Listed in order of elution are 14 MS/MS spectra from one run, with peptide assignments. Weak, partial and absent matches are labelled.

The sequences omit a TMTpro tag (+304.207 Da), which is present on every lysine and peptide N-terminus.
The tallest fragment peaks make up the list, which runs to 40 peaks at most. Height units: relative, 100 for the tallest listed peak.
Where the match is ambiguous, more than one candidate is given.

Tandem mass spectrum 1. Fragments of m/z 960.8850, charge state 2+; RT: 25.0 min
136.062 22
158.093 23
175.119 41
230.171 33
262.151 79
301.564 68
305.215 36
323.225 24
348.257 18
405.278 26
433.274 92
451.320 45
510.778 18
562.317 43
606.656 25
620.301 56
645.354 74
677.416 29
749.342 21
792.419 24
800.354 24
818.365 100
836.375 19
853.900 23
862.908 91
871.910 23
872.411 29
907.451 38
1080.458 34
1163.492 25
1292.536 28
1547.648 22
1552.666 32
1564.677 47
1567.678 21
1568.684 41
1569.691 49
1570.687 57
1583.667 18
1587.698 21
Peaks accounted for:
- 818.365: y7-H3PO4
- 433.274: b1
- 262.151: y2
- 645.354: b3-H3PO4
- 620.301: y5
- 562.317: b2
- 175.119: y1
- 907.451: b5-H3PO4
- 305.215: tag ion
- 1080.458: y9-H3PO4
- 405.278: a1
- 792.419: b4-H3PO4
- 158.093: y1-NH3
- 749.342: y6
Best hit: QET[Phospho]FDS[Phospho]ETQESR (secure)
Calculated monoisotopic mass: 1919.7512 Da | Protein's organism: Mus musculus | Stretches of unproven order: T3-S6, T8-E10

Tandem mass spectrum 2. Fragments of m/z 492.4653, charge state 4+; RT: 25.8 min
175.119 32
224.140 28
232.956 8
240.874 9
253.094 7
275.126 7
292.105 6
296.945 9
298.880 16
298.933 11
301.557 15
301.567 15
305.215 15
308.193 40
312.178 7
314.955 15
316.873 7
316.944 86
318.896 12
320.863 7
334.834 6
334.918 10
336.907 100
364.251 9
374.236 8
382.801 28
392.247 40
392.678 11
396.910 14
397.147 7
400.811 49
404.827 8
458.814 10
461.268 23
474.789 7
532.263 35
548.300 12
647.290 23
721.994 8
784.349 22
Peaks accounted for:
- 392.247: b1
- 532.263: y4
- 175.119: y1
- 647.290: y5
- 461.268: b2-H2O
- 784.349: y6
- 305.215: tag ion
- 548.300: b3-H3PO4
- 392.678: y6^2
- 364.251: a1
- 312.178: y2
Best hit: SSS[Phospho]LDGDHHDGYHR (uncertain) / SS[Phospho]SLDGDHHDGYHR (uncertain) / S[Phospho]SSLDGDHHDGYHR (outside chance)
Protein's organism: Mus musculus

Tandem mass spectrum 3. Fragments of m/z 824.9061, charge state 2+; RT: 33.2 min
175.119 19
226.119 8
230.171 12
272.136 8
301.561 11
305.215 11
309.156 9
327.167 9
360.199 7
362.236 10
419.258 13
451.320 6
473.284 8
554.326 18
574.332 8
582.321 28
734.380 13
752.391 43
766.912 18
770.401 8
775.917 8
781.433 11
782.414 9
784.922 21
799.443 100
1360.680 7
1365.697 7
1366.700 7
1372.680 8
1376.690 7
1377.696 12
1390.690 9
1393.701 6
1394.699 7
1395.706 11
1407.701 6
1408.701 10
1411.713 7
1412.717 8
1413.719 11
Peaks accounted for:
- 799.443: y7
- 752.391: b5-H3PO4
- 582.321: b3
- 175.119: y1
- 554.326: a3
- 419.258: b2
- 305.215: tag ion
- 781.433: y7-H2O
- 362.236: b1
- 782.414: y7-NH3
- 327.167: PQT internal
- 309.156: PQT-H2O internal
- 226.119: PQ internal
- 272.136: y2-NH3
- 473.284: y4
- 574.332: y5
- 775.917: precursor-H3PO4^2
- 360.199: y3
Best hit: GGYST[Phospho]PQTLANR (probable) / GGYS[Phospho]TPQTLANR (outside chance)
Calculated monoisotopic mass: 1647.7942 Da | Protein's organism: Mus musculus | Stretches of unproven order: S4-T5, P6-Q7, A10-N11

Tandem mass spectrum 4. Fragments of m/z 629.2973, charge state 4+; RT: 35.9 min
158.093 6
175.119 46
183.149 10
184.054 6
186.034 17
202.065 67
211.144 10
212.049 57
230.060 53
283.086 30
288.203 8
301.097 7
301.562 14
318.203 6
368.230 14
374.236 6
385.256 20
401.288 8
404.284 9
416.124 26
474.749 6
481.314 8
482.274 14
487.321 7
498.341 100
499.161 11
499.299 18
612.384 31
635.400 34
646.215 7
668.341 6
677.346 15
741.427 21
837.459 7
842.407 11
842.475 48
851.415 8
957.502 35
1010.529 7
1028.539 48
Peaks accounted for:
- 498.341: y4
- 175.119: y1
- 635.400: y5
- 401.288: y3
- 288.203: y2
- 481.314: y4-NH3
- 837.459: y7
- 487.321: b2-H3PO4
- 318.203: y5^2
- 158.093: y1-NH3
- 474.749: y8-NH3^2
Best hit: S[Phospho]LHRNSTSS[Phospho]DQSDHPLLR (outside chance) / S[Phospho]LHRNSTS[Phospho]SDQSDHPLLR (outside chance) / S[Phospho]LHRNS[Phospho]TSSDQSDHPLLR (outside chance) / S[Phospho]LHRNST[Phospho]SSDQSDHPLLR (outside chance)

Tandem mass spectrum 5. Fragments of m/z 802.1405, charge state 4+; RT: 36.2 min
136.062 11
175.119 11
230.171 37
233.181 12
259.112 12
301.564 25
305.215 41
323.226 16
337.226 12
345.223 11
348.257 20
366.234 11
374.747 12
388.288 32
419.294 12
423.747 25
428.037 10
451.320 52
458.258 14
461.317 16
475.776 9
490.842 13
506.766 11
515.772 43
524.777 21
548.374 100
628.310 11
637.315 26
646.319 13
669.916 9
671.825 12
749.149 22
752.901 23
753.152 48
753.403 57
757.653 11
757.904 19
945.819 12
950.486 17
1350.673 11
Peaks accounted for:
- 548.374: y2
- 451.320: y1
- 515.772: b7-H3PO4^2
- 305.215: tag ion
- 637.315: b9-H3PO4^2
- 423.747: b5^2
- 461.317: b1
- 458.258: b6-H3PO4^2
- 490.842: y3^2
- 366.234: b4^2
- 669.916: y7^2
Best hit: RGGRDS[Phospho]DQDS[Phospho]AEEGTAEKPK (probable) / RGGRDS[Phospho]DQDSAEEGT[Phospho]AEKPK (outside chance)
Calculated monoisotopic mass: 3204.5271 Da | Protein's organism: Mus musculus | Stretches of unproven order: G2-R4, S6-E13, G14-E17

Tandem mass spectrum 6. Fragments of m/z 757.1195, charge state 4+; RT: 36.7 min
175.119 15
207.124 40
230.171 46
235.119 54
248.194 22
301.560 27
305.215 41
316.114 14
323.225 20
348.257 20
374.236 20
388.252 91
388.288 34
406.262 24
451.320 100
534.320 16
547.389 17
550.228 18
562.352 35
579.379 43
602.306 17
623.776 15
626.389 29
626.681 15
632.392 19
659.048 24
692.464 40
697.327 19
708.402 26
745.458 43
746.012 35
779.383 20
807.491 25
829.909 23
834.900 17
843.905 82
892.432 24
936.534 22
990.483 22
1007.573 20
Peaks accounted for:
- 451.320: y1
- 843.905: b13-H3PO4^2
- 235.119: PH internal
- 579.379: y2
- 305.215: tag ion
- 692.464: y3
- 207.124: PH-CO internal
- 562.352: y2-NH3
- 807.491: y4
- 892.432: b14-H3PO4^2
- 406.262: b1
- 990.483: b7-H3PO4
- 936.534: y5
- 1007.573: y6
- 779.383: b12-H3PO4^2
- 550.228: PHAED internal
- 602.306: b9-H3PO4^2
- 534.320: b2
- 316.114: AED internal
Best hit: TQS[Phospho]SGQDGRPQEEPHAEDLQK (uncertain) / TQSS[Phospho]GQDGRPQEEPHAEDLQK (outside chance)
Protein's organism: Mus musculus

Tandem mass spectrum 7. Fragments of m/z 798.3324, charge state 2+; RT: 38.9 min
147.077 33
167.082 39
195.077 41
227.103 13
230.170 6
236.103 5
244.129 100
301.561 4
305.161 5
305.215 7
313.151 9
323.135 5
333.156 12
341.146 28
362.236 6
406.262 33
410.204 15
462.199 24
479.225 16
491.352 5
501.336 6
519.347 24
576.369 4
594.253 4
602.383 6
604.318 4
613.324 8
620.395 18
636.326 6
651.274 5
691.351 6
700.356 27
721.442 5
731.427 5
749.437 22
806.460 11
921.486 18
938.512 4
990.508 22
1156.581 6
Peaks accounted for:
- 244.129: y2
- 406.262: b1
- 147.077: y1
- 519.347: b2
- 749.437: b4
- 990.508: b7-H3PO4
- 620.395: b3
- 921.486: b6
- 410.204: y4-H3PO4
- 227.103: y2-NH3
- 806.460: b5
- 313.151: y3-H3PO4
- 305.215: tag ion
- 602.383: b3-H2O
- 501.336: b2-H2O
- 731.427: b4-H2O
- 721.442: a4
- 491.352: a2
Best hit: TLTEGDS[Phospho]PS[Phospho]PQ (secure)
Calculated monoisotopic mass: 1594.6490 Da | Protein's organism: Mus musculus | Stretches of unproven order: S7-S9

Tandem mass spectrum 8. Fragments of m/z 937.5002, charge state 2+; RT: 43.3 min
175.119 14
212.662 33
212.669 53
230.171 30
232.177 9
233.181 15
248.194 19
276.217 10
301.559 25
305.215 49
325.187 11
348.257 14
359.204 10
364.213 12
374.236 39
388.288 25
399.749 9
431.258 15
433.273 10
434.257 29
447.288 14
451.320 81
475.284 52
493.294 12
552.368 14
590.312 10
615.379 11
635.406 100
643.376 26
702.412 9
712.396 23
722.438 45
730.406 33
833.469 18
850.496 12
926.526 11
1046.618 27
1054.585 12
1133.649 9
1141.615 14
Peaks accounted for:
- 635.406: y3
- 451.320: y1
- 475.284: y6^2
- 305.215: tag ion
- 722.438: y4
- 730.406: b5-H3PO4
- 1046.618: y7
- 643.376: b4-H3PO4
- 833.469: y5-NH3
- 1141.615: b9-H3PO4
- 850.496: y5
- 1054.585: b8-H3PO4
- 926.526: b7-H3PO4
- 325.187: PVQ internal
- 1133.649: y8
Best hit: S[Phospho]TPASPVQSPSK (probable) / ST[Phospho]PASPVQSPSK (outside chance)
Calculated monoisotopic mass: 1872.9843 Da | Protein's organism: Mus musculus | Stretches of unproven order: S1-A4, P10-S11

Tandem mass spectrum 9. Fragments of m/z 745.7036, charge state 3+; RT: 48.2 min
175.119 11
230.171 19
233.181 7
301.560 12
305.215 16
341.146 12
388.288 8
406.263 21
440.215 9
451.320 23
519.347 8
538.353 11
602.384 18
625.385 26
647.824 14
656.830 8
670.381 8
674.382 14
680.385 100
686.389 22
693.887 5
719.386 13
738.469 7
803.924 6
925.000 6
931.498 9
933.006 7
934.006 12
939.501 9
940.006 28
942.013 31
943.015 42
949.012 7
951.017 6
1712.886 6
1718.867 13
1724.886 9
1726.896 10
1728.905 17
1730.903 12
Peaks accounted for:
- 625.385: y3
- 451.320: y1
- 406.263: b1
- 602.384: b3-H3PO4
- 305.215: tag ion
- 719.386: y11-H3PO4^2
- 538.353: y2
- 519.347: b2
- 738.469: y4
Best hit: TLT[Phospho]SGSRES[Phospho]NISSK (outside chance) / TLT[Phospho]SGS[Phospho]RESNISSK (outside chance) / TLT[Phospho]S[Phospho]GSRESNISSK (outside chance)
Protein's organism: Mus musculus

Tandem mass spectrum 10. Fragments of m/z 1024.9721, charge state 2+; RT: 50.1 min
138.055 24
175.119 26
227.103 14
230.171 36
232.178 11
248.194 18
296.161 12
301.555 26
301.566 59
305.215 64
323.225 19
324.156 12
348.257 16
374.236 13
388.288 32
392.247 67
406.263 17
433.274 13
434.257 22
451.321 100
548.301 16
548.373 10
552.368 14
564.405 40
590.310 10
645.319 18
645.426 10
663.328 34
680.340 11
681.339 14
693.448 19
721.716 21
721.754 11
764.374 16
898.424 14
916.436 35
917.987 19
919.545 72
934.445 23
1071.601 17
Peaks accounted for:
- 451.321: y1
- 919.545: y5
- 392.247: b1
- 305.215: tag ion
- 564.405: y2
- 663.328: b4-H2O
- 693.448: y3
- 764.374: b5-H3PO4
- 548.301: b3-H2O
- 681.339: b4
Best hit: SSSDT[Phospho]ST[Phospho]PEELK (uncertain) / SSSDTS[Phospho]T[Phospho]PEELK (outside chance) / SSSDT[Phospho]S[Phospho]TPEELK (outside chance) / SSS[Phospho]DTST[Phospho]PEELK (outside chance)

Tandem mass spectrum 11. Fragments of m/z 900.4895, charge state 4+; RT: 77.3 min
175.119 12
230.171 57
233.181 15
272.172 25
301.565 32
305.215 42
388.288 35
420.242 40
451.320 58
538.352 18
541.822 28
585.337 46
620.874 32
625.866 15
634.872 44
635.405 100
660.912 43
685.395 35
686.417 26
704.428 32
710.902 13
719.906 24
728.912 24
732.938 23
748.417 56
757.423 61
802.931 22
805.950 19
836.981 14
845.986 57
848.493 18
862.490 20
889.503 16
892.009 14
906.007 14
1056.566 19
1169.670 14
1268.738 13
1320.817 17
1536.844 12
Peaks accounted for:
- 635.405: y3
- 757.423: b9^2
- 451.320: y1
- 845.986: y11-H3PO4^2
- 748.417: b9-H2O^2
- 585.337: b5^2
- 634.872: b6^2
- 660.912: y7-H3PO4^2
- 305.215: tag ion
- 420.242: b1
- 685.395: b7^2
- 704.428: y4-H3PO4
- 541.822: b4^2
- 719.906: b8-H2O^2
- 728.912: b8^2
- 732.938: y9-H3PO4^2
- 862.490: b11^2
- 805.950: b10^2
- 538.352: y2
- 1320.817: y7-H3PO4
- 889.503: y12-H3PO4^2
- 625.866: b6-H2O^2
- 906.007: b12^2
- 1169.670: b5
- 1268.738: b6
Best hit: DKTESVTSGPLSPEGSPSKS[Phospho]PSK (probable) / DKTESVTSGPLSPEGSPS[Phospho]KSPSK (outside chance)
Calculated monoisotopic mass: 3597.9285 Da | Protein's organism: Mus musculus | Stretches of unproven order: K2-E4, P13-S20

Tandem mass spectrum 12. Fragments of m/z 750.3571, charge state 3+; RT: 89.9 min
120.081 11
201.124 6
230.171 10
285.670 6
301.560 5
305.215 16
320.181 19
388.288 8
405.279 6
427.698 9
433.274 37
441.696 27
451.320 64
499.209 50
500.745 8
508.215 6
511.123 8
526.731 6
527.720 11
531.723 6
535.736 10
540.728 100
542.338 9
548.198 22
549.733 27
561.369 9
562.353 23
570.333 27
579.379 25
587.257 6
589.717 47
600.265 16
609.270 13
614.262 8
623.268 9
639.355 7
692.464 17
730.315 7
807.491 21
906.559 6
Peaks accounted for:
- 451.320: y1
- 499.209: b5-H3PO4^2
- 589.717: b6-H2O^2
- 433.274: b1
- 549.733: b6-H3PO4^2
- 570.333: b2
- 441.696: b4-H3PO4^2
- 579.379: y2
- 562.353: y2-NH3
- 548.198: b5^2
- 807.491: y4
- 320.181: b3-H3PO4^2
- 692.464: y3
- 305.215: tag ion
- 120.081: imm(F)
- 561.369: y2-H2O
- 542.338: a2
- 623.268: b7-H3PO4^2
- 730.315: b9-H3PO4^2
- 639.355: b3-H3PO4
- 906.559: y5
- 405.279: a1
- 285.670: b2^2
Best hit: QHS[Phospho]Y[Phospho]DTFVDLQK (probable)
Calculated monoisotopic mass: 2248.0464 Da | Protein's organism: Mus musculus | Stretches of unproven order: S3-D5, T6-F7

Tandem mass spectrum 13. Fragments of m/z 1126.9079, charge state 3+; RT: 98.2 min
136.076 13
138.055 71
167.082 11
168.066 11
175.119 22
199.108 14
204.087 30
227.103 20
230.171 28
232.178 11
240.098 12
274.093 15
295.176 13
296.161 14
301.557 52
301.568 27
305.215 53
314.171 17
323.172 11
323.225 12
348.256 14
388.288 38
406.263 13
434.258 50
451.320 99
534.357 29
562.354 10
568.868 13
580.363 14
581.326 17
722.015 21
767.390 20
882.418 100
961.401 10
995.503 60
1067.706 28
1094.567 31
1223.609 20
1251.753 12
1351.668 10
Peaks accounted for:
- 882.418: b5
- 451.320: y1
- 995.503: b6
- 305.215: tag ion
- 434.258: b1
- 1094.567: b7
- 534.357: y4^2
- 1067.706: y4
- 767.390: b4
- 1223.609: b8
- 581.326: b2
- 406.263: a1
- 568.868: y5-H3PO4^2
- 136.076: imm(Y)
- 1251.753: y6-H3PO4
- 1351.668: b9
Best hit: EFGEDLVEQNSSYVQDS[Phospho]PSKK (secure)
Calculated monoisotopic mass: 3377.6850 Da | Protein's organism: Mus musculus | Stretches of unproven order: G3-E4, N10-S17, P18-K20

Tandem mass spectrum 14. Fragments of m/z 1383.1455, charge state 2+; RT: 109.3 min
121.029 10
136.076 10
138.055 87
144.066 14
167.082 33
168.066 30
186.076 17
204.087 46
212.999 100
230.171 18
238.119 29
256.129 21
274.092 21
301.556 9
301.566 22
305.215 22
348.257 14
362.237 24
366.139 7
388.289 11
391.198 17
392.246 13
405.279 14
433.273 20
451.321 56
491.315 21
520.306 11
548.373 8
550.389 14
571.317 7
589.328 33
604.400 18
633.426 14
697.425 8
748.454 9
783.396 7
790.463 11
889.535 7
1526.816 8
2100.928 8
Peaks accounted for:
- 451.321: y1
- 589.328: b4-H3PO4
- 362.237: b1
- 305.215: tag ion
- 433.273: b2
- 633.426: y3-CH4SO
- 550.389: y2
- 405.279: a2
- 520.306: b3
- 136.076: imm(Y)
- 748.454: y4-CH4SO
- 697.425: y3
- 1526.816: y12-CH4SO
Best hit: GASS[Phospho]PDM[Oxidation]EPSYGGGLFDM[Oxidation]VK (favoured) / GASSPDM[Oxidation]EPSY[Phospho]GGGLFDM[Oxidation]VK (outside chance) / GASSPDM[Oxidation]EPS[Phospho]YGGGLFDM[Oxidation]VK (outside chance)
Protein's organism: Mus musculus

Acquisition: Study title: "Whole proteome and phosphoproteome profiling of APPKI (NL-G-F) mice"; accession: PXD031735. Sample origin: Mus musculus. Recorded for this sample: material: brain. Digestion: trypsin. The instrument in this experiment was Q Exactive HF; ions were fragmented by HCD.